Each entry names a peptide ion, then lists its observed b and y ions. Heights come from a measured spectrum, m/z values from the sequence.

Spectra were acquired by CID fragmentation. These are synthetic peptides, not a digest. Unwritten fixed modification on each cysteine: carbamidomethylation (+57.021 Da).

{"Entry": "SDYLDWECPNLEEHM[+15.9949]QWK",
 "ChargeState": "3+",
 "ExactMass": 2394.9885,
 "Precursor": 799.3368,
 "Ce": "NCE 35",
 "masses": [959.398,901.885,1015.940,744.324,1097.472,808.845,664.309,780.320,366.130,594.241,745.345,909.362,479.214,1069.393,1003.430,461.251,608.286,615.782,874.388,894.862,968.380,558.761,1032.409,1116.514,1125.449],
 "heights": [10000,5400,3799,3701,1700,1600,1500,1300,1000,800,800,700,500,400,300,200,200,200,200,200,200,100,100,100,100],
 "assignment": ["y14²⁺","y13²⁺","y15²⁺","y11²⁺","y16²⁺","y12²⁺","y10²⁺","b6","b3","b5","y5","b7","b4","b8","y7","y3","y4","y9²⁺","y6","b14²⁺","b15²⁺","y8²⁺","b16²⁺","y8","b17²⁺"]}

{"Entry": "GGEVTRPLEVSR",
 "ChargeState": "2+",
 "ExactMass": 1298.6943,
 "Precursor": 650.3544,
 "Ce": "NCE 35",
 "masses": [700.399,939.489,528.812,361.219,600.310,1125.590,1038.558,244.093,343.161,519.783,810.447,490.262,262.151,444.209,593.333,470.248,479.277,603.346,350.703,428.754,697.363,957.548,300.659,563.299],
 "heights": [10000,7900,6802,4399,3501,2100,2000,1100,1000,900,700,600,400,400,400,300,300,300,200,200,200,200,100,100],
 "assignment": ["y6","b9","y9²⁺","y3","b6","b11","b10","b3","b4","b10²⁺","b8","y4","y2","b5","y10²⁺","b9²⁺","y8²⁺","y5","y6²⁺","y7²⁺","b7","y8","b6²⁺","b11²⁺"]}

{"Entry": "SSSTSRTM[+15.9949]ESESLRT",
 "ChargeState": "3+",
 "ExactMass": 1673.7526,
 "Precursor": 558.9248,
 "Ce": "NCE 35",
 "masses": [750.852,707.332,656.812,476.283,535.245,535.725,600.246,605.325,692.357,778.354,606.284,492.209,613.296,794.368,821.400,175.071,389.251,427.687,643.762,276.167,484.721,450.183],
 "heights": [10000,3301,2900,1300,700,700,700,700,700,700,500,400,400,400,400,300,300,300,300,200,200,100],
 "assignment": ["y13²⁺","b7","y11²⁺","y4","y9²⁺","b10²⁺","b11²⁺","y5","y6","b14²⁺","b6","b9²⁺","y10²⁺","y14²⁺","y7","b2","y3","b8²⁺","b12²⁺","y2","y8²⁺","b5"]}

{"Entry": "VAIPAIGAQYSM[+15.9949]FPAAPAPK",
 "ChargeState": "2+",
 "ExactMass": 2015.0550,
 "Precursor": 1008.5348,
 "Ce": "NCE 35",
 "masses": [866.940,1451.699,1604.814,651.382,1365.687,412.255,1032.518,1195.582,923.482,984.551,1323.640,798.451,1772.904,565.371,821.488,1394.677,1533.777,483.293,945.486,1218.619,1564.783,1732.873,452.287,693.429,1071.583,782.895],
 "heights": [10000,2300,1600,1300,1200,1000,1000,1000,800,800,700,600,600,500,500,400,400,300,300,300,300,300,200,200,200,100],
 "assignment": ["y17²⁺","y14","b16","y7","b13","y4","y10","y11","y18²⁺","b10","y12","y8","b18","b6","b9","y13","b15","y5","y9","b12","y15","y17","b5","b8","b11","y15²⁺"]}

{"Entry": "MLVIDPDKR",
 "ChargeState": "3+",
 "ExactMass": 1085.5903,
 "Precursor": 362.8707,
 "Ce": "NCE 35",
 "masses": [421.740,478.282,258.150,245.132,372.206,303.214,344.200,572.311,457.284,515.294,630.321,175.119,315.664],
 "heights": [10000,3301,2600,1400,800,500,400,400,200,200,200,100,100],
 "assignment": ["y7²⁺","y8²⁺","y4²⁺","b2","y6²⁺","y2","b3","b5","b4","y4","y5","y1","y5²⁺"]}

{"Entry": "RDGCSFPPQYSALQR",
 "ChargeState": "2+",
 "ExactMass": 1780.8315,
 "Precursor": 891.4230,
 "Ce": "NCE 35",
 "masses": [604.761,1059.558,723.288,1510.711,1607.727,1206.627,1479.669,272.135,727.348,820.341,1625.738,1045.452,1208.515,1366.584,489.187,576.219,683.796,962.505,1293.659,1295.547,574.331,603.817,737.394,740.338,804.367,487.299,530.283,648.277,755.859,813.372,865.453,303.178,416.262,523.230,647.333,1453.689],
 "heights": [10000,3333,2856,2620,1310,833,833,714,714,714,714,595,595,595,476,476,476,476,476,476,357,357,357,357,357,238,238,238,238,238,238,119,119,119,119,119],
 "assignment": ["b10²⁺","y9","b6","y13","b14","y10","b13","b2","y12²⁺","b7","y14","b9","b10","b12","b4","b5","b12²⁺","y8","y11","b11","y5","y10²⁺","y6","b13²⁺","b14²⁺","y4","y9²⁺","b11²⁺","y13²⁺","y14²⁺","y7","y2","y3","b9²⁺","y11²⁺","y12"]}

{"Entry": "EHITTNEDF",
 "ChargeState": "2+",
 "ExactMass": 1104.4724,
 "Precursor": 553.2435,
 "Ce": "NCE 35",
 "masses": [940.401,470.704,825.374,281.113,166.086,696.331,481.241,380.193,524.199,625.246,582.288,726.294,410.156,413.190,839.378,267.109,488.722],
 "heights": [10000,7998,6602,4700,2600,1801,1500,1400,1400,1200,1000,1000,900,700,500,400,200],
 "assignment": ["b8","b8²⁺","b7","y2","y1","b6","b4","b3","y4","y5","b5","y6","y3","b7²⁺","y7","b2","y8²⁺"]}

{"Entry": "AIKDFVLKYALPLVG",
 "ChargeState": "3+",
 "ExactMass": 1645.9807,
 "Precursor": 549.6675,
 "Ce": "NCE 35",
 "masses": [736.947,631.879,385.245,575.319,175.108,498.329],
 "heights": [10000,2558,1163,698,233,233],
 "assignment": ["b13²⁺","b11²⁺","y4","b5","y2","y5"]}

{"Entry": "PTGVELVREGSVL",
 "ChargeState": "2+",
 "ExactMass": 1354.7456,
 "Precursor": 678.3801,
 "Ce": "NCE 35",
 "masses": [660.367,1001.563,612.833,563.299,759.436,872.520,1157.652,597.324,852.494,1125.590,355.198,484.240,696.393,504.266,981.536,519.783,579.330,1038.558,629.854,491.272,1224.658,1258.700,256.129,1100.631,231.170,199.108,426.751,550.819,375.224,436.764,501.285],
 "heights": [10000,6201,5200,4299,3601,3501,3501,3000,2400,2300,1700,1700,1400,1100,1100,1000,1000,900,800,600,600,600,500,500,400,300,300,300,200,100,100],
 "assignment": ["y6","y9","b12²⁺","b11²⁺","y7","y8","y11","b6","b8","b11","b4","b5","b7","y5","b9","b10²⁺","y11²⁺","b10","y12²⁺","b9²⁺","b12","y12","b3","y10","y2","b2","b8²⁺","y10²⁺","y4","y8²⁺","y9²⁺"]}

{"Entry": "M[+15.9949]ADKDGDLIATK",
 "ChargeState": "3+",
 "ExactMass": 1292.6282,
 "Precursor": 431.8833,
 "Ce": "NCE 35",
 "masses": [319.198,538.285,375.142,573.804,574.269,545.366,749.277,862.361,248.160,216.644,488.226,147.113,273.186,523.745,219.080,480.772],
 "heights": [10000,3999,3000,3000,3000,2500,2500,2500,2000,1500,1500,1000,1000,1000,500,500],
 "assignment": ["y3","y10²⁺","b7²⁺","y11²⁺","b11²⁺","y5","b7","b8","y2","y4²⁺","b9²⁺","y1","y5²⁺","b10²⁺","b2","y9²⁺"]}

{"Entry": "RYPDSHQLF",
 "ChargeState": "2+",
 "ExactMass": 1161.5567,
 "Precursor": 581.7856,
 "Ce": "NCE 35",
 "masses": [442.704,499.246,532.251,756.342,631.320,884.401,378.675,407.229,279.170,417.224,503.735,320.172,544.288,619.283,843.400,997.485,166.086,746.347],
 "heights": [10000,5898,2400,1801,1200,800,600,400,300,300,300,200,200,200,200,200,100,100],
 "assignment": ["b7²⁺","b8²⁺","b4","b6","y5","b7","b6²⁺","y3","y2","b3","y8²⁺","b2","y4","b5","y7","b8","y1","y6"]}

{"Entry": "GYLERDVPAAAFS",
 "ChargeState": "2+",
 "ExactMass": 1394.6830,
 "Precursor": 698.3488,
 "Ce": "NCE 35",
 "masses": [645.828,833.415,563.282,572.293,1143.579,1072.542,669.838,253.118,501.256,536.775,1001.505,324.155,395.193,588.306,662.351,734.347,930.468,465.738,619.320],
 "heights": [10000,5898,4099,3601,2900,1801,1700,700,700,700,500,200,200,200,200,200,200,100,100],
 "assignment": ["b12²⁺","b7","y6","b11²⁺","b11","b10","y12²⁺","y2","b9²⁺","b10²⁺","b9","y3","y4","y11²⁺","y7","b6","b8","b8²⁺","b5"]}

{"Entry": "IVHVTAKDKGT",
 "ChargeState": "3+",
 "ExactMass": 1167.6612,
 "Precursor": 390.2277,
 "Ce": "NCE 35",
 "masses": [478.762,528.296,213.160,410.232,720.389,350.219,360.698,375.237,420.209,525.309,819.457],
 "heights": [10000,1500,700,500,400,200,200,100,100,100,100],
 "assignment": ["y9²⁺","y10²⁺","b2","y8²⁺","y7","b3","y7²⁺","b7²⁺","y4","b10²⁺","y8"]}